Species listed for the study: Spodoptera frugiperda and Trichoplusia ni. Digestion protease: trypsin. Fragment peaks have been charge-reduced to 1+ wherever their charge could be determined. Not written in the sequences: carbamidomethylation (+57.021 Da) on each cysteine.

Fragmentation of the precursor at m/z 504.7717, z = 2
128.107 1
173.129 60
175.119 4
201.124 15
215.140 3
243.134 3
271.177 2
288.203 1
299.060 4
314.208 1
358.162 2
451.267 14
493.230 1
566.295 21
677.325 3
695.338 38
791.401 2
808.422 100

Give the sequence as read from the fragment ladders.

Precursor m/z 504.7717, charge 2+, neutral mass 1007.529 Da.

Stepping through the y ions from the C-terminus, beginning from water plus a proton (19.018):
y1 175.119: +156.101 = R
y2 288.203: +113.084 = L/I
y3 451.267: +163.064 = Y
y4 566.295: +115.028 = D
y5 695.338: +129.043 = E
y6 808.422: +113.084 = L/I
The last y ion falls 200.11 short of MH+, which corresponds to maybe L/I + S, or T + V; order not shown

b ladder, starting at 1.007 for a proton, read from the N-terminus:
b2 201.124: +200.117 = maybe L/I + S, or T + V; order not shown
b3 314.208: +113.084 = L/I

Reading, N- to C-terminus: [gap 200.117]LEDYLR (unresolved stretches are given as masses). Leu and Ile weigh the same, so both are written L.

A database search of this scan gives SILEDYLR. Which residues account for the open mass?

The gap of 200.117 is SI, calculated 200.116.
Peptide mass: 1007.529 Da (calculated).

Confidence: 99%
Assigned peaks: a2 at 173.129 | y1 at 175.119 | b2 at 201.124 | internal-LE-CO at 215.140 | internal-LE at 243.134 | y2-NH3 at 271.177 | y2 at 288.203 | b3 at 314.208 | internal-LED at 358.162 | y3 at 451.267 | y4 at 566.295 | y5-H2O at 677.325 | y5 at 695.338 | y6-NH3 at 791.401 | y6 at 808.422